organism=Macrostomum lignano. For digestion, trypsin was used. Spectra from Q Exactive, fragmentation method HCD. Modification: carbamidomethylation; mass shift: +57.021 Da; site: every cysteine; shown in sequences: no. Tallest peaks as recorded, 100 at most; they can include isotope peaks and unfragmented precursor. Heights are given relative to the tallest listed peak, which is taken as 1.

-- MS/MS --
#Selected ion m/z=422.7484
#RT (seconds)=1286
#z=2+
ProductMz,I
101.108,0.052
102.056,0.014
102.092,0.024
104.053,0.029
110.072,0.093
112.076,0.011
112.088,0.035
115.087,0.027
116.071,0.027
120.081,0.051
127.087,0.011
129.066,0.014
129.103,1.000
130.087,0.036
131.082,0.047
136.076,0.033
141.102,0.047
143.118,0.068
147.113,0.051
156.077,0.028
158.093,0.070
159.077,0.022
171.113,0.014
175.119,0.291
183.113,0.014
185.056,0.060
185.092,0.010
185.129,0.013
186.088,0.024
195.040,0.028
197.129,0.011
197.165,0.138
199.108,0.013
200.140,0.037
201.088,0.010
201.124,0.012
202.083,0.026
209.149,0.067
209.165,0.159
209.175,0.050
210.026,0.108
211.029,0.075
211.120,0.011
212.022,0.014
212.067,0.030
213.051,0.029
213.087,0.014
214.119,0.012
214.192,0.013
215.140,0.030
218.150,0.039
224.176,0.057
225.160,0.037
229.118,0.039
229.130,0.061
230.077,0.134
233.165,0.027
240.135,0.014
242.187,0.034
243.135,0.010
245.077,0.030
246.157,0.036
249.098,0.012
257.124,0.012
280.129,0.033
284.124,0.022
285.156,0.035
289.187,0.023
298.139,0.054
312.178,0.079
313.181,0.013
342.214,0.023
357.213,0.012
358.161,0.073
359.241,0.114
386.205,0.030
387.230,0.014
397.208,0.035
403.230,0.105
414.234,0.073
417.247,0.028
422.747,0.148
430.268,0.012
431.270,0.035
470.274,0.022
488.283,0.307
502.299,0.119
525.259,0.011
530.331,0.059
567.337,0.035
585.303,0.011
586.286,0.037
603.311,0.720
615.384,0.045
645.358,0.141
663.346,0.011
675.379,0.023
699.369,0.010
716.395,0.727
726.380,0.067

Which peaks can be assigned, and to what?
175.12  y1 +R
246.16  y2 +A
359.24  y3 +L
488.28  y4 +E
603.31  y5 +D
716.40  y6 +L
242.19  b2 +KL
357.21  b3 +D
158.09  y1-NH3
229.13  y2-NH3
342.21  y3-NH3
470.27  y4-H2O
585.30  y5-H2O
586.29  y5-NH3
699.37  y6-NH3
224.18  b2-H2O
225.16  b2-NH3
101.11  a1
214.19  a2
414.23  precursor-NH3(2+)
422.75  precursor(2+)
185.13  internal LA
201.12  internal LD-CO
215.14  internal EL-CO
229.12  internal LD
243.14  internal EL
245.08  internal DE
358.16  internal LDE
102.06  Imm-E
112.09  Imm-R-NH3

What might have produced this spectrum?
  KLDELAR: 99%

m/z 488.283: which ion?
m/z 488.283 corresponds to y4, i.e. the last 4 residues (ELAR), charge 1+.

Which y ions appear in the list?
y1, y2, y3, y4, y5 and y6.